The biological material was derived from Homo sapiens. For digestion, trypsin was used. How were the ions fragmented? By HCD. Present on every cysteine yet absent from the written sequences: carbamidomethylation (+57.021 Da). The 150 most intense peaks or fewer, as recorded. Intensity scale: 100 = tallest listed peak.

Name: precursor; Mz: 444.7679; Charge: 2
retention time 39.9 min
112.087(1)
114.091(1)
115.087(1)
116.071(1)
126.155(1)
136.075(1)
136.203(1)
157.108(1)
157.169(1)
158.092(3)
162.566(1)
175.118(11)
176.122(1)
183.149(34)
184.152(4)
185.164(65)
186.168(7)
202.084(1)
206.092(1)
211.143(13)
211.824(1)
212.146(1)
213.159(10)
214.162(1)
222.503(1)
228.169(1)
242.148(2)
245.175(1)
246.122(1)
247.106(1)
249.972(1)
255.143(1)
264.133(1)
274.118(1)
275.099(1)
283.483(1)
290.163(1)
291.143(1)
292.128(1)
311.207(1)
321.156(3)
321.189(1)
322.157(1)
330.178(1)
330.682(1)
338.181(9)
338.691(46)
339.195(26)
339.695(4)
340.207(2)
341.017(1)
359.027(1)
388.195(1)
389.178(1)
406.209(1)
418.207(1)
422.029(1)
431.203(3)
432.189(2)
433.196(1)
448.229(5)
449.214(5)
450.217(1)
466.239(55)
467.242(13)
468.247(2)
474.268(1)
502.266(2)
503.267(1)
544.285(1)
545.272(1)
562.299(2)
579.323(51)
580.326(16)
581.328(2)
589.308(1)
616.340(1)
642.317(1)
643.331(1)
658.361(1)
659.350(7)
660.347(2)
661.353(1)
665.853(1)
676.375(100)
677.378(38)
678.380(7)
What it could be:
- VIPLQYR - 99%
Molecular formula: C42H69N11O10
Monoisotopic mass: 887.5229 Da
Protein: Beta-galactosidase-1-like protein 3 (GLB1L3, Q8NCI6)
Species: Homo sapiens
Explained peaks: 112.087 (Imm-R-NH3), 136.075 (Imm-Y), 157.108 (y(1)-H2O), 158.092 (y(1)-NH3), 175.118 (y(1)), 176.122 (y(1) iso1), 183.149 (internal-IP-CO), 184.152 (internal-IP-CO iso1), 185.164 (a(2)), 186.168 (a(2) iso1), 211.143 (internal-IP), 212.146 (internal-IP iso1), 213.159 (b(2)), 214.162 (b(2) iso1), 242.148 (internal-LQ), 264.133 (internal-QY-CO), 290.163 (y(4)^2+), 292.128 (internal-QY), 321.156 (y(2)-NH3), 322.157 (y(2)-NH3 iso1), 330.178 (y(5)-NH3^2+), 330.682 (y(5)-NH3^2+ iso1), 338.181 (y(2)), 338.691 (y(5)^2+), 339.195 (y(5)^2+ iso1), 339.695 (y(5)^2+ iso2), 448.229 (y(3)-H2O), 449.214 (y(3)-NH3), 450.217 (y(3)-NH3 iso1), 466.239 (y(3)), 467.242 (y(3) iso1), 468.247 (y(3) iso2), 502.266 (internal-PLQY), 503.267 (internal-PLQY iso1), 562.299 (y(4)-NH3), 579.323 (y(4)), 580.326 (y(4) iso1), 581.328 (y(4) iso2), 659.350 (y(5)-NH3), 676.375 (y(5)), 677.378 (y(5) iso1), 678.380 (y(5) iso2)